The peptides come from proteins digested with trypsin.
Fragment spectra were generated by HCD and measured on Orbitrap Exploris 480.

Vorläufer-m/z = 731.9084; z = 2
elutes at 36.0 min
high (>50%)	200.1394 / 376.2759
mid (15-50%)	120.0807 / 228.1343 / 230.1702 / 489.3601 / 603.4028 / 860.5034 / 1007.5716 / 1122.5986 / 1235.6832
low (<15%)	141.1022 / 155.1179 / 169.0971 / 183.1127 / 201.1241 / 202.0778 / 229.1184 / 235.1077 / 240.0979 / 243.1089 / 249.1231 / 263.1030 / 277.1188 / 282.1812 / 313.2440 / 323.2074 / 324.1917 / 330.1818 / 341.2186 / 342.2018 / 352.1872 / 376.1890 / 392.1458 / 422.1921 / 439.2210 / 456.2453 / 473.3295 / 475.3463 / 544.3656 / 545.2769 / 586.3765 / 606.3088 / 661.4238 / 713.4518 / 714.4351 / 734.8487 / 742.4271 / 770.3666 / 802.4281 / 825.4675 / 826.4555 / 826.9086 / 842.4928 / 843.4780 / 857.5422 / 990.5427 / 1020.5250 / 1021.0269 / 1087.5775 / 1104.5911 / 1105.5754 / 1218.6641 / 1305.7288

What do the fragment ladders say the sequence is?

Precursor record: m/z 731.9084 | charge 2+ | neutral mass 1461.802 Da.

From the C-terminus, the y series, with water plus one proton (19.018) as its origin:
y1 376.2759: +357.2581 = K(+229.16)
y2 489.3601: +113.0842 = L/I
y3 603.4028: +114.0427 = N
y5 860.5034: +257.1006 = possibly A + W, or C(+57.02) + P, or E + Q (order not shown)
y6 1007.5716: +147.0682 = F
y7 1122.5986: +115.0270 = D
y8 1235.6832: +113.0846 = L/I
MH+ - last y ion: 227.13 = possibly A + R, or L/I + N, or Q + V (order not shown)

The b series is read from the N-terminus and starts from a proton (1.007):
b2 228.1343: +227.1270 = possibly A + R, or L/I + N, or Q + V (order not shown)
b3 341.2186: +113.0843 = L/I
b4 456.2453: +115.0267 = D

Sequence with mass gaps: [gap 227.1270]LDF[gap 257.1006]NLK(tmt). Read L as L or I.

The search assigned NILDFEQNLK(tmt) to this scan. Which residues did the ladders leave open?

Gap 227.1270 -> NI (227.127)
Gap 257.1006 -> EQ (257.101)
Total: 1461.803 Da calculated, 1461.802 Da from the precursor.

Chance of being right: 0.99
Annotated peaks: F immonium at 120.08; a2 at 200.14; internal LD-CO at 201.12; b2 at 228.13; internal LD at 229.12; whole tag at 230.17; internal DF-CO at 235.11; internal QN at 243.11; internal FE-CO at 249.12; internal DF at 263.10; internal FE at 277.12; b3-H2O at 323.21; b3-NH3 at 324.19; b3 at 341.22; internal ILD at 342.20; internal LDF at 376.19; y1 at 376.28; internal DFE at 392.15; b4-NH3 at 439.22; b4 at 456.25; y2 at 489.36; y3-NH3 at 586.38; y3 at 603.40; y4-H2O at 713.45; y4-NH3 at 714.44; y5-H2O at 842.49; y5-NH3 at 843.48; y5 at 860.50; y6-NH3 at 990.54; y6 at 1007.57; y7-H2O at 1104.59; y7-NH3 at 1105.58; y7 at 1122.60; y8-NH3 at 1218.66; y8 at 1235.68